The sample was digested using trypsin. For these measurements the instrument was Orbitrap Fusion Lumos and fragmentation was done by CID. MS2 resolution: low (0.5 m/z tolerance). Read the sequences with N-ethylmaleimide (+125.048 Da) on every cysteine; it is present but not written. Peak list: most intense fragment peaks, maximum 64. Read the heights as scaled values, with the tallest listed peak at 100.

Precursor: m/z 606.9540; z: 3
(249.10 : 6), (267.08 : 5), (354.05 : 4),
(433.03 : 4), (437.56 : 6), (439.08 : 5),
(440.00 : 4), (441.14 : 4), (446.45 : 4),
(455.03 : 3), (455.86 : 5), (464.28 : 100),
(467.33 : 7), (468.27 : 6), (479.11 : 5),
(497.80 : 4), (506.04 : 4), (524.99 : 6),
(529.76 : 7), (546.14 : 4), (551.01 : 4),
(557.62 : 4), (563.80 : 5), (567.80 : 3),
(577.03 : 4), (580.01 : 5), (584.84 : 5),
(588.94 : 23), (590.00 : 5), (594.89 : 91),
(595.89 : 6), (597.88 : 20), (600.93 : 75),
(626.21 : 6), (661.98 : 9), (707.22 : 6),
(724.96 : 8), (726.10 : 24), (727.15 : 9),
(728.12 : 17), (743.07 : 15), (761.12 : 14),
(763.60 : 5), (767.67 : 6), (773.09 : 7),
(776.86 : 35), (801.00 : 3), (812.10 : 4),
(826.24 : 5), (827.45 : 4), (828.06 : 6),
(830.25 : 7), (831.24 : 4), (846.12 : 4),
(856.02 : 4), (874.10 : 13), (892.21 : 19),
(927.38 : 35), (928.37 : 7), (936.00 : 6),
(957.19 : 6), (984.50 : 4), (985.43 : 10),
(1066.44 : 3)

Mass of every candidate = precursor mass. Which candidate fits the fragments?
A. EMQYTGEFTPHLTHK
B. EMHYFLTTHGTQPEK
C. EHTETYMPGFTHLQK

Answer: C (EHTETYMPGFTHLQK). For the b and y ions, the match counts are 0 for A, 0 for B and 16 for C.

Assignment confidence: firm
Fragment matches:
b2: 267.08
b7(2+): 446.45
y8(2+): 464.28
y9(2+): 529.76
prec-H2O(3+): 600.93
y5: 626.21
y11(2+): 661.98
y12(2+): 726.10
b6-H2O: 743.07
b6: 761.12
y13(2+): 776.86
y7: 830.25
y7 13C: 831.24
b7-H2O: 874.10
b7: 892.21
y8: 927.38
y8 13C: 928.37